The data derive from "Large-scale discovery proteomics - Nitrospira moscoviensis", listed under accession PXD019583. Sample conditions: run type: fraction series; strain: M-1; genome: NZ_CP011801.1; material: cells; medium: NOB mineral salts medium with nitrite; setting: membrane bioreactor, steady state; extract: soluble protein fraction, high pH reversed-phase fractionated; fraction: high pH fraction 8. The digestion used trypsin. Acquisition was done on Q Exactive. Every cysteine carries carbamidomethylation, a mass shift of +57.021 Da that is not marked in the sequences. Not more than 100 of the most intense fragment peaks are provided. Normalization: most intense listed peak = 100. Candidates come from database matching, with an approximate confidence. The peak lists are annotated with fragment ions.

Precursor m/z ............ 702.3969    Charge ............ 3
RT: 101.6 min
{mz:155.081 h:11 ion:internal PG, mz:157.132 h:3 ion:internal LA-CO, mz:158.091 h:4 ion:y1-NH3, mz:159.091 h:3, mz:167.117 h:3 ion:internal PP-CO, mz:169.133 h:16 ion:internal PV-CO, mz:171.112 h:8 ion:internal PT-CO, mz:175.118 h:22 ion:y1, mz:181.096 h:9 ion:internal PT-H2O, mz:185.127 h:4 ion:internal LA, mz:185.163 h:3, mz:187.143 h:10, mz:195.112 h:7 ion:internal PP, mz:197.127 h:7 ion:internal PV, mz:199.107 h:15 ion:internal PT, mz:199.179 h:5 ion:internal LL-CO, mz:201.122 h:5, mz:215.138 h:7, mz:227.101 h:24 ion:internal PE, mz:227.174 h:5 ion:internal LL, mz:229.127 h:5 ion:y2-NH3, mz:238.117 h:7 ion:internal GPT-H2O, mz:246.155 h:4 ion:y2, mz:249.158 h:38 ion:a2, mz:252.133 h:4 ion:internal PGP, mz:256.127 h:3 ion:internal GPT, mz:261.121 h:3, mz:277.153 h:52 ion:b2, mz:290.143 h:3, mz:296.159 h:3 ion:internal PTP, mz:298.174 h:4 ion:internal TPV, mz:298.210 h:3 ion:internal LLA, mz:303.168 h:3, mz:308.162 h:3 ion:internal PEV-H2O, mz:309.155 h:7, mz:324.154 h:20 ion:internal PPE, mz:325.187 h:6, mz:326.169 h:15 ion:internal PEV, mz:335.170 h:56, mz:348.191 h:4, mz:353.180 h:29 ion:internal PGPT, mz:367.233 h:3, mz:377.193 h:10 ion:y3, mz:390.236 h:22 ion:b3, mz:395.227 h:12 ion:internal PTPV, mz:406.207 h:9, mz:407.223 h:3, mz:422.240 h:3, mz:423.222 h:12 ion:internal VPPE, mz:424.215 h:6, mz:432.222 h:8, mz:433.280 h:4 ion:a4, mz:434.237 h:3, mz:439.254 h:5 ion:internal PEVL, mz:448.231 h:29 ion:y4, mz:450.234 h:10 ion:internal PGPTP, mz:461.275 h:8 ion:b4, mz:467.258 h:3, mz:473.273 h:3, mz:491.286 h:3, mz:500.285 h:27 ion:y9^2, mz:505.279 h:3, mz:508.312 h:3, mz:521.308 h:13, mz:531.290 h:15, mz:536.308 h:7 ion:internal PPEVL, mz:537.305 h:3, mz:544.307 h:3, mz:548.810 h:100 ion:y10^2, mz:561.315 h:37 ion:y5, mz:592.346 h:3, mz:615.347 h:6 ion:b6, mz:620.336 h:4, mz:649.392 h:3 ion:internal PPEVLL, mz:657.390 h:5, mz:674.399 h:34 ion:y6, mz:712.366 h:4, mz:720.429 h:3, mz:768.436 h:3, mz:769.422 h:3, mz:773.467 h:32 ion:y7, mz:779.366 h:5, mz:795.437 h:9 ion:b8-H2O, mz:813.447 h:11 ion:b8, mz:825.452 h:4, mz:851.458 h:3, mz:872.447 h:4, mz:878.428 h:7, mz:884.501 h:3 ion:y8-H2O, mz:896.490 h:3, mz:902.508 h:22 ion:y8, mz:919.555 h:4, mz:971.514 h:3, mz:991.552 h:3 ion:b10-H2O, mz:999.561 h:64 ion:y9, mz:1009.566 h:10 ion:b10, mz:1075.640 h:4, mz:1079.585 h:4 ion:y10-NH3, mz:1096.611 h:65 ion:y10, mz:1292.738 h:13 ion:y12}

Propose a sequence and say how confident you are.
YLLAPGPTPVPPEVLLAMAR (secure, 99%)

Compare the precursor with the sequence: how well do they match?
The calculated value is m/z 702.3991, and the resulting error is -3.1 ppm.

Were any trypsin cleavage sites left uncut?
None present.

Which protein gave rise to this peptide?
Serine-glyoxylate transaminase (sgaA, A0A0K2GGS4), residues 5 to 24.